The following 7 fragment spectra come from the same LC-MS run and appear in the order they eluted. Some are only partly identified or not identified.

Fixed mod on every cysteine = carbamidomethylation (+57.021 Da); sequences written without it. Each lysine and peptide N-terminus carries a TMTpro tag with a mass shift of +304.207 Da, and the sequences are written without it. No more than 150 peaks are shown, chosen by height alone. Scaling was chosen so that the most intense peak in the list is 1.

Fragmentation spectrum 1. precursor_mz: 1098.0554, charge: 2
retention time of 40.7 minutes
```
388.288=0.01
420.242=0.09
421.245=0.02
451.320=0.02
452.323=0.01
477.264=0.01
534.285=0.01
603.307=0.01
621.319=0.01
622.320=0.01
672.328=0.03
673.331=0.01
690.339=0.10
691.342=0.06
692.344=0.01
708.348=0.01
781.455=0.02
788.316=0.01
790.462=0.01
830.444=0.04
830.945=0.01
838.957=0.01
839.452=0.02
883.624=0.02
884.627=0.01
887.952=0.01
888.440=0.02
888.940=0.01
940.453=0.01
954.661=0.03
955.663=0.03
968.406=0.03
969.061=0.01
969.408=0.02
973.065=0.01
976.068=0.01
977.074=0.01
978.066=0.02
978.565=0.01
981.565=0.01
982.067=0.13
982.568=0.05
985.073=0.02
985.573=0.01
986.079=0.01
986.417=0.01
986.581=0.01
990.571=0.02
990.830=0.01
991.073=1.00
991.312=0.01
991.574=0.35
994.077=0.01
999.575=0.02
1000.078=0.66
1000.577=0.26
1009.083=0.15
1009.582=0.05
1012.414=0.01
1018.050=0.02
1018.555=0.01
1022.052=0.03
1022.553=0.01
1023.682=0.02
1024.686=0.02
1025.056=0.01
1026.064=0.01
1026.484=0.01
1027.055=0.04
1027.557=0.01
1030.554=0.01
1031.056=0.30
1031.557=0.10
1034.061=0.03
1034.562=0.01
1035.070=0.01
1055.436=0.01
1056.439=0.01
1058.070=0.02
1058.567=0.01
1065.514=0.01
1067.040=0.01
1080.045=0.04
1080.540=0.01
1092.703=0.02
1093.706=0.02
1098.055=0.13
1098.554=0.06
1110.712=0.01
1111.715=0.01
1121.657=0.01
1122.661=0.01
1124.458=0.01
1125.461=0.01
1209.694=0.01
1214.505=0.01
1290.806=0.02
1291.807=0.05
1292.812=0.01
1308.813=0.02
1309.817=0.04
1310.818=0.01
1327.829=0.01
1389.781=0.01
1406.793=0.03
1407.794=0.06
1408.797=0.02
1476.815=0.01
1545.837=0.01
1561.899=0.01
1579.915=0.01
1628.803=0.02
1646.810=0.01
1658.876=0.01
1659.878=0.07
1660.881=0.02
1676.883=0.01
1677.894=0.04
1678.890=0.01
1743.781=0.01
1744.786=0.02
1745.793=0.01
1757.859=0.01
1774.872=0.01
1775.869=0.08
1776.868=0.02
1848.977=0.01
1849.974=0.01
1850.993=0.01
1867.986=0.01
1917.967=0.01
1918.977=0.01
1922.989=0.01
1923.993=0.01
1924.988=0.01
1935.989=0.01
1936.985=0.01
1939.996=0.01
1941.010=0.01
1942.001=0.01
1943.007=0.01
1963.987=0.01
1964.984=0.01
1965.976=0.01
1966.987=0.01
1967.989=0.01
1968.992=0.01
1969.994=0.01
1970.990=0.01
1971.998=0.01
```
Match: DGGSS(+79.97)PTSS(+79.97)AKK picked at isotope +1 [55%]; DGGSS(+79.97)PTS(+79.97)SAKK picked at isotope +1 [15%]; DGGS(+79.97)SPTSS(+79.97)AKK picked at isotope +1 [15%]; anything else [15%]
The doubt is over which residue is modified.
Fragment ions (first sequence): 451.32 [y1 +K]; 883.62 [y2 +K]; 954.66 [y3 +A]; 1121.66 [y4 +S(+79.97)]; 1406.79 [y7 +PTS]; 1774.87 [y11]; 420.24 [b1 +D]; 477.26 [b2 +G]; 534.29 [b3 +G]; 621.32 [b4 +S]; 788.32 [b5 +S(+79.97)]; 986.42 [b7 +PT]; 1743.78 [b11]; 1023.68 [y4-98]; 1110.71 [y5-98]; 1308.81 [y7-98]; 1676.88 [y11-98]; 603.31 [b4-18]; 690.34 [b5-98]; 888.44 [b7-98]; 968.41 [b7-18]; 1055.44 [b8-18]; 421.25 [b1 isotope]; 452.32 [y1 isotope]; 622.32 [b4 isotope]; 691.34 [b5-98 isotope]; 692.34 [b5-98 2nd isotope]; 884.63 [y2 isotope]; 955.66 [y3 isotope]; 969.41 [b7-18 isotope]; 1024.69 [y4-98 isotope]; 1056.44 [b8-18 isotope]; 1111.72 [y5-98 isotope]; 1122.66 [y4 isotope]; 1309.82 [y7-98 isotope]; 1310.82 [y7-98 2nd isotope]; 1407.79 [y7 isotope]; 1408.80 [y7 2nd isotope]; 1677.89 [y11-98 isotope]; 1678.89 [y11-98 2nd isotope]; 1744.79 [b11 isotope]; 1745.79 [b11 2nd isotope]; 1775.87 [y11 isotope]; 1776.87 [y11 2nd isotope]

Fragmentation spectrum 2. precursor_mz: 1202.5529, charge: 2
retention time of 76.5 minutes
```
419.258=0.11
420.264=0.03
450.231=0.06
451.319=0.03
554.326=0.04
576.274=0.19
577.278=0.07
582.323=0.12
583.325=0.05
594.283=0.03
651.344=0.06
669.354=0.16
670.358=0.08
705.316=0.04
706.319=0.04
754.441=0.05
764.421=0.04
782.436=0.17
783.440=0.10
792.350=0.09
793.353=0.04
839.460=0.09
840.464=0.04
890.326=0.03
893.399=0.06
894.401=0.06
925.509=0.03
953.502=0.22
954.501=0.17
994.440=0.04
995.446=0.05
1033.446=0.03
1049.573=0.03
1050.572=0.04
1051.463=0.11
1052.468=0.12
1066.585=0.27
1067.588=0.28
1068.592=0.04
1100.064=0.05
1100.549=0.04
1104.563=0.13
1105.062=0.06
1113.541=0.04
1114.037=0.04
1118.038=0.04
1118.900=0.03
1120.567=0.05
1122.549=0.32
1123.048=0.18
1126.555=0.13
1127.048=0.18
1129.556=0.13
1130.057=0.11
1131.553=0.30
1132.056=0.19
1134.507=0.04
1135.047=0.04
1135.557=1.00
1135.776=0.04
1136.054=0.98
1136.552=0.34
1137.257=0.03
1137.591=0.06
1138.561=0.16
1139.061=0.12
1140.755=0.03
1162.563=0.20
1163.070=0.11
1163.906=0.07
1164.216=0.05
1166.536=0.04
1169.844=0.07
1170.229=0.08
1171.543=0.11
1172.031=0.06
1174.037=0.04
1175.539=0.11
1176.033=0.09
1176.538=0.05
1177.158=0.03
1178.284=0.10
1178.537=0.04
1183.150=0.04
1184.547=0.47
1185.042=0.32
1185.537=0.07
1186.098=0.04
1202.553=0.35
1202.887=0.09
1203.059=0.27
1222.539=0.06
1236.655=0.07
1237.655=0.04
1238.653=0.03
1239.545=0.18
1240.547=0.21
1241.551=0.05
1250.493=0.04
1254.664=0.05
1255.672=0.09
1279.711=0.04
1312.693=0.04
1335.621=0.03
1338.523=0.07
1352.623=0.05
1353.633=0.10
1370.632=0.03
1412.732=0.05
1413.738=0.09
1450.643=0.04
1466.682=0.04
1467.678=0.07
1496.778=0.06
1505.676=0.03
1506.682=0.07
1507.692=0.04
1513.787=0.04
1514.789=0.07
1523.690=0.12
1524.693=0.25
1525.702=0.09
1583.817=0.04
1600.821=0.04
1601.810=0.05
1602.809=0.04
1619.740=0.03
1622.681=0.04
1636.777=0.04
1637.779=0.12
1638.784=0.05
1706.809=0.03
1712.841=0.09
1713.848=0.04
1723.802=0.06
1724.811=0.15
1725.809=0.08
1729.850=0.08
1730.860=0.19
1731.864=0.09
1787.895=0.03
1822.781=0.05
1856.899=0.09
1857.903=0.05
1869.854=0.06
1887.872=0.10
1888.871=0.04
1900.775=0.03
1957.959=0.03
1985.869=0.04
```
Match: NYSLGNLSTGTTSQ(+0.98)GS(+79.97)TSSR picked at isotope +1 [90%]
Bonds covered: 14 of 19
Fragment ions: 450.23 [y4]; 890.33 [y8]; 1250.49 [y12]; 419.26 [b1 +N]; 582.32 [b2 +Y]; 669.35 [b3 +S]; 782.44 [b4 +L]; 839.46 [b5 +G]; 953.50 [b6 +N]; 1066.59 [b7 +L]; 1254.66 [b9 +ST]; 1412.73 [b11 +GT]; 1513.79 [b12 +T]; 1600.82 [b13 +S]; 1729.85 [b14 +Q(+0.98)]; 576.27 [y6-98]; 705.32 [y7-98]; 792.35 [y8-98]; 893.40 [y9-98]; 994.44 [y10-98]; 1051.46 [y11-98]; 1239.55 [y13-98]; 1352.62 [y14-98]; 1466.68 [y15-98]; 1523.69 [y16-98]; 1636.78 [y17-98]; 1723.80 [y18-98]; 651.34 [b3-18]; 764.42 [b4-18]; 1236.66 [b9-18]; 1712.84 [b14-17]; 554.33 [a2]; 754.44 [a4]; 925.51 [a6]; 420.26 [b1 isotope]; 577.28 [y6-98 isotope]; 583.33 [b2 isotope]; 670.36 [b3 isotope]; 706.32 [y7-98 isotope]; 783.44 [b4 isotope]; 793.35 [y8-98 isotope]; 840.46 [b5 isotope]; 894.40 [y9-98 isotope]; 954.50 [b6 isotope]; 995.45 [y10-98 isotope]; 1052.47 [y11-98 isotope]; 1067.59 [b7 isotope]; 1068.59 [b7 2nd isotope]; 1237.66 [b9-18 isotope]; 1238.65 [b9-18 2nd isotope]; 1240.55 [y13-98 isotope]; 1241.55 [y13-98 2nd isotope]; 1255.67 [b9 isotope]; 1353.63 [y14-98 isotope]; 1413.74 [b11 isotope]; 1467.68 [y15-98 isotope]; 1514.79 [b12 isotope]; 1524.69 [y16-98 isotope]; 1525.70 [y16-98 2nd isotope]; 1637.78 [y17-98 isotope]; 1638.78 [y17-98 2nd isotope]; 1713.85 [b14-17 isotope]; 1724.81 [y18-98 isotope]; 1725.81 [y18-98 2nd isotope]; 1730.86 [b14 isotope]; 1731.86 [b14 2nd isotope]

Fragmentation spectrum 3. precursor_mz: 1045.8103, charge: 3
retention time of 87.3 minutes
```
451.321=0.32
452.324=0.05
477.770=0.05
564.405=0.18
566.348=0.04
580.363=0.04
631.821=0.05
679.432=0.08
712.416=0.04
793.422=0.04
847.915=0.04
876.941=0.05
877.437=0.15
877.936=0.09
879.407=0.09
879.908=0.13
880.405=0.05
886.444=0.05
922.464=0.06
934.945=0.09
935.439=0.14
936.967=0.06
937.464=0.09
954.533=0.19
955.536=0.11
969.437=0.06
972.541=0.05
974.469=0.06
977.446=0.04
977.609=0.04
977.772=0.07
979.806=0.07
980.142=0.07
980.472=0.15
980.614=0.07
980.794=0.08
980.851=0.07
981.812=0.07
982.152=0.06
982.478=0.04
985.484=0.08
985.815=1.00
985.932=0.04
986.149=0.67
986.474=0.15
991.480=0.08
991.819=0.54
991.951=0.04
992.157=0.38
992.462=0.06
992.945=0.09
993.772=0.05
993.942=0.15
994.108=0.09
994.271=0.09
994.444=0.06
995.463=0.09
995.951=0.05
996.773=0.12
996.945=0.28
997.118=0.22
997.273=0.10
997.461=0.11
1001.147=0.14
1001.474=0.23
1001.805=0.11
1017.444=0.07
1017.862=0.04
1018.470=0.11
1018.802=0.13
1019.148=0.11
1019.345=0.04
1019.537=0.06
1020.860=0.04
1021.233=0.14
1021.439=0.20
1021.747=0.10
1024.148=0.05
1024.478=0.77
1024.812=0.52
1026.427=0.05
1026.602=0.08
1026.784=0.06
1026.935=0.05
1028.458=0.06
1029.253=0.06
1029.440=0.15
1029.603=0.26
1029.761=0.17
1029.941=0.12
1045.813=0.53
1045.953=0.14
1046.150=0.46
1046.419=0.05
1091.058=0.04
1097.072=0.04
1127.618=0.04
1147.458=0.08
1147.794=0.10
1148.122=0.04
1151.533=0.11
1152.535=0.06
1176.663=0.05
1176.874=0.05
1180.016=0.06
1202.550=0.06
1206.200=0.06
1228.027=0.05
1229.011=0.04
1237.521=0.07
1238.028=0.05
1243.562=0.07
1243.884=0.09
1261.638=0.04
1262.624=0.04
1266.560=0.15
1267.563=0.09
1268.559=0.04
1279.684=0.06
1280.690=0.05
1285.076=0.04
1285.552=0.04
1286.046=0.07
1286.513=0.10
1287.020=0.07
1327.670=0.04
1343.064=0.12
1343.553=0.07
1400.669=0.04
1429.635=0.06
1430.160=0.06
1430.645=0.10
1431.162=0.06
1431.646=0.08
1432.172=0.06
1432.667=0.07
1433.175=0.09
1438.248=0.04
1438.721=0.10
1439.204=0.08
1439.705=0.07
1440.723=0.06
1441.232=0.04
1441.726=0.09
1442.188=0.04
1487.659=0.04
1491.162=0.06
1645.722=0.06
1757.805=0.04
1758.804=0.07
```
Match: M(+15.99)INNENDDYTNICFS(+79.97)SHDIK picked at isotope +1 [45%]; M(+15.99)INNENDDYTNICFSS(+79.97)HDIK picked at isotope +1 [40%]; M(+15.99)INNENDDYTN(+0.98)ICFS(+79.97)SHDIK [5%]
Fragment ions (first sequence): 451.32 [y1 +K]; 564.41 [y2 +I]; 679.43 [y3 +D]; 934.95 [y12(2+)]; 1285.55 [y18(2+)]; 793.42 [b4]; 922.46 [b5 +E]; 1151.53 [b7 +ND]; 1266.56 [b8 +D]; 1429.64 [b9 +Y]; 1757.81 [b12 +TNI]; 972.54 [y6-98]; 1024.15 [precursor-64(3+)]; 452.32 [y1 isotope]; 935.44 [y12(2+) isotope]; 1024.48 [precursor-64(3+) isotope]; 1024.81 [precursor-64(3+) 2nd isotope]; 1152.54 [b7 isotope]; 1267.56 [b8 isotope]; 1268.56 [b8 2nd isotope]; 1286.05 [y18(2+) isotope]; 1430.65 [b9 isotope]; 1431.65 [b9 2nd isotope]; 1758.80 [b12 isotope]

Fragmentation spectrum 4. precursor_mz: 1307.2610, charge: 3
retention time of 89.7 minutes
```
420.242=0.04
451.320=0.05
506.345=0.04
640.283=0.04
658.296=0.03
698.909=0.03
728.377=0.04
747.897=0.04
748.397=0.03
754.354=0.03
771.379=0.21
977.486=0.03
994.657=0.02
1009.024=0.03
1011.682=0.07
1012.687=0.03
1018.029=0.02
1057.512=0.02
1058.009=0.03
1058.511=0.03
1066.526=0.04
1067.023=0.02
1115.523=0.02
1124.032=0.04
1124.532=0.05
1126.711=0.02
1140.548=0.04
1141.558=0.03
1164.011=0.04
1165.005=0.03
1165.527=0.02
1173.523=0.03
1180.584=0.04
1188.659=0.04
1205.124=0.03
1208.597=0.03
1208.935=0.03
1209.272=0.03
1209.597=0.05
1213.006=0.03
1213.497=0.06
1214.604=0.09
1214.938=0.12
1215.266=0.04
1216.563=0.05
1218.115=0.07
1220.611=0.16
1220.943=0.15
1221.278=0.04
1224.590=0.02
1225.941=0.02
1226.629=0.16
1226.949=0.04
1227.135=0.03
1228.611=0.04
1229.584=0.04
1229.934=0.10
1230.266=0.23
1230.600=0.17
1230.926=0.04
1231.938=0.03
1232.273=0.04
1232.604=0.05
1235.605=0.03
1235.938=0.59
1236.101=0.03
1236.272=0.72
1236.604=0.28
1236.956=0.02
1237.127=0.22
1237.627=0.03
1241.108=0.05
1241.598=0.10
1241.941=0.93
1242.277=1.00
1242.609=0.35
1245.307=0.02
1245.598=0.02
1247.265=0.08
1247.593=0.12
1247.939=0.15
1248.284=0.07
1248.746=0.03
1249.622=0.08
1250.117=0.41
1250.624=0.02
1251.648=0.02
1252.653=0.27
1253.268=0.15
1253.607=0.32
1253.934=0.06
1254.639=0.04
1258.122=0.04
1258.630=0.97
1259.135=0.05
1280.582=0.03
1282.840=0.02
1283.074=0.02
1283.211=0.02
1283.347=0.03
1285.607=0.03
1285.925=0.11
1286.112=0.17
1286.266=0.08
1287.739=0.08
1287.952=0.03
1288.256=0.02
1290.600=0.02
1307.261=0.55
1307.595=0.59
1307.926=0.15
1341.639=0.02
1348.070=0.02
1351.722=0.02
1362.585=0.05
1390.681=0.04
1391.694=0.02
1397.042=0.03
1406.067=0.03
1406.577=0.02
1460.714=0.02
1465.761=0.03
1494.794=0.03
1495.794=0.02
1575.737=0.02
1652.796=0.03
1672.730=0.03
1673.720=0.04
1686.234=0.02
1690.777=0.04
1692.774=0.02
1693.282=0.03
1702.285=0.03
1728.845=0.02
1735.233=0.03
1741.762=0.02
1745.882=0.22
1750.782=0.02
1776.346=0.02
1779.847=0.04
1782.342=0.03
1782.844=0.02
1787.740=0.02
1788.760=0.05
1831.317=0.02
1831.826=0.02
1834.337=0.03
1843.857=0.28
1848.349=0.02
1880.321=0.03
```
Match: DESNLNYLHS(+79.97)DDEVFM(+15.99)DNS(+79.97)SDQKK picked at isotope +1 [40%]; DESNLNYLHS(+79.97)DDEVFM(+15.99)DNSS(+79.97)DQKK picked at isotope +1 [40%]; anything else [20%]
The doubt is over which residue is modified.
Fragment ions (first sequence): 451.32 [y1 +K]; 1011.68 [y3 +QK]; 506.35 [y3(2+)]; 1126.71 [y4 +D]; 1494.79 [y7 +NS(+79.97)S]; 747.90 [y7(2+)]; 1066.53 [y12(2+)]; 1124.03 [y13(2+) +D]; 420.24 [b1 +D]; 977.49 [b6]; 1140.55 [b7 +Y]; 1390.68 [b9 +LH]; 1672.73 [b11 +S(+79.97)D]; 1787.74 [b12 +D]; 1213.01 [b17(2+)]; 1397.04 [b20(2+) +NS(+79.97)S]; 994.66 [y3-17]; 698.91 [y7-98(2+)]; 1057.51 [y12-18(2+)]; 1115.52 [y13-17(2+)]; 1741.76 [y23-17(2+)]; 1235.61 [b8-18]; 1164.01 [b17-98(2+)]; 1348.07 [b20-98(2+)]; 748.40 [y7(2+) isotope]; 1012.69 [y3 isotope]; 1058.01 [y12-18(2+) isotope]; 1058.51 [y12-18(2+) 2nd isotope]; 1067.02 [y12(2+) isotope]; 1124.53 [y13(2+) isotope]; 1141.56 [b7 isotope]; 1391.69 [b9 isotope]; 1495.79 [y7 isotope]; 1673.72 [b11 isotope]

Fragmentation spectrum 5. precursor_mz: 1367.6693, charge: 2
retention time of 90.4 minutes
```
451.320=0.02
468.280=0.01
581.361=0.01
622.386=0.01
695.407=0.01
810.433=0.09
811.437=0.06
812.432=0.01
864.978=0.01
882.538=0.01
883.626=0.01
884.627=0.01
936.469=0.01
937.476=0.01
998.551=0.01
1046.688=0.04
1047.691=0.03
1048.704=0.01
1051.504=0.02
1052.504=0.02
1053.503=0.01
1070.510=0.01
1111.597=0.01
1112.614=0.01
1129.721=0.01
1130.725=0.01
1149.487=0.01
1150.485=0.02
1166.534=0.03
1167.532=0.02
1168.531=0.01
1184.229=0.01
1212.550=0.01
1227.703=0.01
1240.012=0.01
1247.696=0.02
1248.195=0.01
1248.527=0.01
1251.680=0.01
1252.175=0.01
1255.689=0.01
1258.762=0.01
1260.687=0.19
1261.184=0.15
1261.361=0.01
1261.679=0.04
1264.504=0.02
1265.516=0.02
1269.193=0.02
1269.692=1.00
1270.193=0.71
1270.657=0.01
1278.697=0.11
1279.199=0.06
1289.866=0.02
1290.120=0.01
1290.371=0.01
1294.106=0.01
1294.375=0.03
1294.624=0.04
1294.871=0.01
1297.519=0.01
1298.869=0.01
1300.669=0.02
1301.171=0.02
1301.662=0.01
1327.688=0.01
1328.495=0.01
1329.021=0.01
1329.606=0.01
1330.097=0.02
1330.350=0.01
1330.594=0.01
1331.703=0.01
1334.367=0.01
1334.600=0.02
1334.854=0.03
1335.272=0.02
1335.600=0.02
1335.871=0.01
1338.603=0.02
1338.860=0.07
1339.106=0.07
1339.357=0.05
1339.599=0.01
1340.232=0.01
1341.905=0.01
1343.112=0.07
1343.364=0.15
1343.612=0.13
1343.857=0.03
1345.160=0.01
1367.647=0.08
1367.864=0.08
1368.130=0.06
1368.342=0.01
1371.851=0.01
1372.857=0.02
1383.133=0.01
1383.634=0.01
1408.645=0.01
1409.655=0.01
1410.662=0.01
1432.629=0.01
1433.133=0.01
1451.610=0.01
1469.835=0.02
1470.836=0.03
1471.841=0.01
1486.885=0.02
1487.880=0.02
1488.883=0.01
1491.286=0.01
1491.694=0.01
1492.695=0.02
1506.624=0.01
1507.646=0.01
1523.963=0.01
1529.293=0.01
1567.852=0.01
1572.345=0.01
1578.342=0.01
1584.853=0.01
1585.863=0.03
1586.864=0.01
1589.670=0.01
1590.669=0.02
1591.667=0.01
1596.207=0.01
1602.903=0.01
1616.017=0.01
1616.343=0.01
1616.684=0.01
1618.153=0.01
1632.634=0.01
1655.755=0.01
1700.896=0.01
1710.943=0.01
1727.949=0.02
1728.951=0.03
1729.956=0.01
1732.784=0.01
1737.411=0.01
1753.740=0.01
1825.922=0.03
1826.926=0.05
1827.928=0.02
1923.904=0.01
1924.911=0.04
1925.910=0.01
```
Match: YINDGS(+79.97)DDLET(+79.97)YKK picked at isotope +1 [90%]
Bonds covered: 10 of 13
Fragment ions: 451.32 [y1 +K]; 883.63 [y2 +K]; 1046.69 [y3 +Y]; 1227.70 [y4 +T(+79.97)]; 1469.84 [y6 +LE]; 1584.85 [y7 +D]; 1923.90 [y10 +GS(+79.97)D]; 468.28 [b1 +Y]; 581.36 [b2 +I]; 695.41 [b3 +N]; 810.43 [b4 +D]; 1149.49 [b7 +GS(+79.97)D]; 1264.50 [b8 +D]; 1506.62 [b10 +LE]; 1129.72 [y4-98]; 1258.76 [y5-98]; 1371.85 [y6-98]; 1486.89 [y7-98]; 1825.92 [y10-98]; 936.47 [b6-98]; 1051.50 [b7-98]; 1166.53 [b8-98]; 1408.65 [b10-98]; 1589.67 [b11-98]; 811.44 [b4 isotope]; 884.63 [y2 isotope]; 937.48 [b6-98 isotope]; 1047.69 [y3 isotope]; 1052.50 [b7-98 isotope]; 1053.50 [b7-98 2nd isotope]; 1130.73 [y4-98 isotope]; 1150.49 [b7 isotope]; 1167.53 [b8-98 isotope]; 1168.53 [b8-98 2nd isotope]; 1265.52 [b8 isotope]; 1372.86 [y6-98 isotope]; 1409.66 [b10-98 isotope]; 1410.66 [b10-98 2nd isotope]; 1470.84 [y6 isotope]; 1471.84 [y6 2nd isotope]; 1487.88 [y7-98 isotope]; 1488.88 [y7-98 2nd isotope]; 1585.86 [y7 isotope]; 1586.86 [y7 2nd isotope]; 1590.67 [b11-98 isotope]; 1591.67 [b11-98 2nd isotope]; 1826.93 [y10-98 isotope]; 1827.93 [y10-98 2nd isotope]; 1924.91 [y10 isotope]; 1925.91 [y10 2nd isotope]

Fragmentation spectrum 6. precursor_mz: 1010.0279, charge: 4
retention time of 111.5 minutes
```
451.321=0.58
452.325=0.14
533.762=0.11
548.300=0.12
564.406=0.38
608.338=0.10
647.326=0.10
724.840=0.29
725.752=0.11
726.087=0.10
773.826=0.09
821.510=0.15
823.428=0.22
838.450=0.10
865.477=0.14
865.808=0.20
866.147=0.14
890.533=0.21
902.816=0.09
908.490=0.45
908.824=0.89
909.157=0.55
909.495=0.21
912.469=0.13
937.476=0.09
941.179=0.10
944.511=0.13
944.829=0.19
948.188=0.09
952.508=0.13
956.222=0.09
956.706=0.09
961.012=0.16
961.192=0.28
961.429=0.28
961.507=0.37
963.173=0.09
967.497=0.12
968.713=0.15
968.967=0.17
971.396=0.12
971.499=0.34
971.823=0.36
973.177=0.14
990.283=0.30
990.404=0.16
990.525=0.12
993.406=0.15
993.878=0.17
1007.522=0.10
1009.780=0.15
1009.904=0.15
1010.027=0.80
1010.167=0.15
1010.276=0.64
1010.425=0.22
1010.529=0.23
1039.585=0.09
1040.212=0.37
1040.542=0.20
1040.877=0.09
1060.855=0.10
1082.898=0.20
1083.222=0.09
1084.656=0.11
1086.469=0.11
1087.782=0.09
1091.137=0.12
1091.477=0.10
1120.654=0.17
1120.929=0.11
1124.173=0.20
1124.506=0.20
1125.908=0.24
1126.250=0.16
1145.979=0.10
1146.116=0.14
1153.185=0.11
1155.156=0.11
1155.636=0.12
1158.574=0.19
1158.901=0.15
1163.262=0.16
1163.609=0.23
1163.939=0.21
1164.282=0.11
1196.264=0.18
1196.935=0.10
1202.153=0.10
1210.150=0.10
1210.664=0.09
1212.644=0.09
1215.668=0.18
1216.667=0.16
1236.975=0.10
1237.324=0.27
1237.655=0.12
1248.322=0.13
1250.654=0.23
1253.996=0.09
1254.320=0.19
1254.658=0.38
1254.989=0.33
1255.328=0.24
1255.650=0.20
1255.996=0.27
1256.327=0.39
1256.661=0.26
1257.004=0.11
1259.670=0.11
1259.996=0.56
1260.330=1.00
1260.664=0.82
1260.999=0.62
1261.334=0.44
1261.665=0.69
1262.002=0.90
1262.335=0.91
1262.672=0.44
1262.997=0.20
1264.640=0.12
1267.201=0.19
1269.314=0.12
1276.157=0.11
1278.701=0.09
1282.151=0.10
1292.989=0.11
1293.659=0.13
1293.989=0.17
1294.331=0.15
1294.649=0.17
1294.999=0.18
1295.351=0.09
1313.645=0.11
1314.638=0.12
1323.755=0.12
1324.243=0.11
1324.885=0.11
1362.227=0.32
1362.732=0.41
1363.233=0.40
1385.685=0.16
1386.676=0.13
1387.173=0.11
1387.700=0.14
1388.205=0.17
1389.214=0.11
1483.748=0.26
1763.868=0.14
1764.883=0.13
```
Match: ENFQNEQVILEDIKREEPNNS(+79.97)QEIK picked at isotope +1 [99%]
Bonds covered: 12 of 24
Fragment ions: 451.32 [y1 +K]; 564.41 [y2 +I]; 821.51 [y4 +QE]; 1313.65 [y8]; 948.19 [y18(3+)]; 548.30 [b2 +EN]; 823.43 [b4 +FQ]; 937.48 [b5 +N]; 1293.66 [b8 +EQV]; 1763.87 [b12]; 1155.16 [b14(2+) +IK]; 865.48 [b16(3+) +RE]; 1362.23 [b17(2+) +E]; 908.49 [b17(3+)]; 890.53 [y5-98]; 1215.67 [y8-98]; 608.34 [y8-98(2+)]; 1210.15 [y15-98(2+)]; 1250.65 [y15-17(2+)]; 1146.12 [b14-18(2+)]; 1009.78 [precursor(4+)]; 452.33 [y1 isotope]; 865.81 [b16(3+) isotope]; 866.15 [b16(3+) 2nd isotope]; 908.82 [b17(3+) isotope]; 909.16 [b17(3+) 2nd isotope]; 909.50 [b17(3+) 3rd isotope]; 1010.03 [precursor(4+) isotope]; 1010.28 [precursor(4+) 2nd isotope]; 1010.53 [precursor(4+) 3rd isotope]; 1216.67 [y8-98 isotope]; 1314.64 [y8 isotope]; 1362.73 [b17(2+) isotope]; 1363.23 [b17(2+) 2nd isotope]; 1764.88 [b12 isotope]

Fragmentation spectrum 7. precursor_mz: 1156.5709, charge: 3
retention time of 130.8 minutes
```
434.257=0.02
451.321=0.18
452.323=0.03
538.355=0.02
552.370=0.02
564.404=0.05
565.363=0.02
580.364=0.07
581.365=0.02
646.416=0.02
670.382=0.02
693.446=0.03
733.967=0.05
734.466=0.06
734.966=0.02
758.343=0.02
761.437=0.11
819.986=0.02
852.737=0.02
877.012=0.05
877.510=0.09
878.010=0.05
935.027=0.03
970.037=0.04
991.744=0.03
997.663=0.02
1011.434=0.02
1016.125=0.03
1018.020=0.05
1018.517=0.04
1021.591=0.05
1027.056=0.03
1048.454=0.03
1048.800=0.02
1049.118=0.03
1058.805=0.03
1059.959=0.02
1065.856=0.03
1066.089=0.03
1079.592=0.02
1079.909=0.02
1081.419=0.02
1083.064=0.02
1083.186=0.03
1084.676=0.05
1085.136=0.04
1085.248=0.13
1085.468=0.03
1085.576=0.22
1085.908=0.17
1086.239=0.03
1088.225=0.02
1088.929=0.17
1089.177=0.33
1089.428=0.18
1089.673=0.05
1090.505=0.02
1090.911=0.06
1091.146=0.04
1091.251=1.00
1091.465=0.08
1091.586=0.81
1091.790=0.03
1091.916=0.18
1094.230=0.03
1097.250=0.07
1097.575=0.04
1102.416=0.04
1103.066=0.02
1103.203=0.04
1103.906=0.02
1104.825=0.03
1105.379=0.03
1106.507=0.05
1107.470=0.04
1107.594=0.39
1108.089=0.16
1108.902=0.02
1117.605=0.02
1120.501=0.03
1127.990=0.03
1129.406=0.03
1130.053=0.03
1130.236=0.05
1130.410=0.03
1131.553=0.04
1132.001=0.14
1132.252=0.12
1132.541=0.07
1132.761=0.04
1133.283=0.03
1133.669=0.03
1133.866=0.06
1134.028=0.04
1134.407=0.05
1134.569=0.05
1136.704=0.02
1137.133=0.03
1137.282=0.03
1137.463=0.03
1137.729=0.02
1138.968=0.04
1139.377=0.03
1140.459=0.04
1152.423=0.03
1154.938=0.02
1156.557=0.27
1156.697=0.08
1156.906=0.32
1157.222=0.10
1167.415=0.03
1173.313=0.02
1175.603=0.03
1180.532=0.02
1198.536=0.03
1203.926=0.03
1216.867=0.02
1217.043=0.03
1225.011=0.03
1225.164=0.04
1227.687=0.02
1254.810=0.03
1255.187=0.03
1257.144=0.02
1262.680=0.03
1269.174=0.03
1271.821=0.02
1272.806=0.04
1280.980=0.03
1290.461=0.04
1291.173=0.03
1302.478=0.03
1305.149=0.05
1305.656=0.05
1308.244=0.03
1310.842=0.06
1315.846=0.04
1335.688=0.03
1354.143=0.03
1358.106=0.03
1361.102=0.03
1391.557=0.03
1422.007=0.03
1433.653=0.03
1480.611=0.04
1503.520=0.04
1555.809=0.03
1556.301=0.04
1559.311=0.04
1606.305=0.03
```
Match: ELVDFLS(+79.97)EDS(+79.97)DNGDENLLNKK picked at isotope +1 [60%]; ELVDFLS(+79.97)EDS(+79.97)DN(+0.98)GDENLLNKK [5%]; anything else [35%]
The 1 Da shift has two readings: isotope or deamidation.
Fragment ions (first sequence): 451.32 [y1 +K]; 997.66 [y3 +NK]; 733.97 [y7(2+)]; 819.99 [y9(2+) +GD]; 877.01 [y10(2+) +N]; 1018.02 [y12(2+) +S(+79.97)D]; 434.26 [b1 +E]; 646.42 [b3 +LV]; 761.44 [b4 +D]; 1021.59 [b6 +FL]; 1131.55 [y14-17(2+)]; 452.32 [y1 isotope]; 734.47 [y7(2+) isotope]; 734.97 [y7(2+) 2nd isotope]; 877.51 [y10(2+) isotope]; 878.01 [y10(2+) 2nd isotope]; 1018.52 [y12(2+) isotope]

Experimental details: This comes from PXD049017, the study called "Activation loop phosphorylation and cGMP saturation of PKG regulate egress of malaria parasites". The biological material was derived from Plasmodium falciparum 3D7. Recorded for this sample: strain: 3D7; material: schizonts; treatment: compound 2 for 2 h then washout for 15 min; extract: phosphopeptides (SMOAC TiO2 and Fe-NTA), high pH reversed-phase fraction; tmt mix: PKG-GFP control, pkg T695A and pkg T695E lines (rapamycin treated), 3 biological x 2 technical replicates; fraction: 4. Proteins were subjected to digestion with trypsin. MS instrument: Orbitrap Eclipse | fragmentation: CID.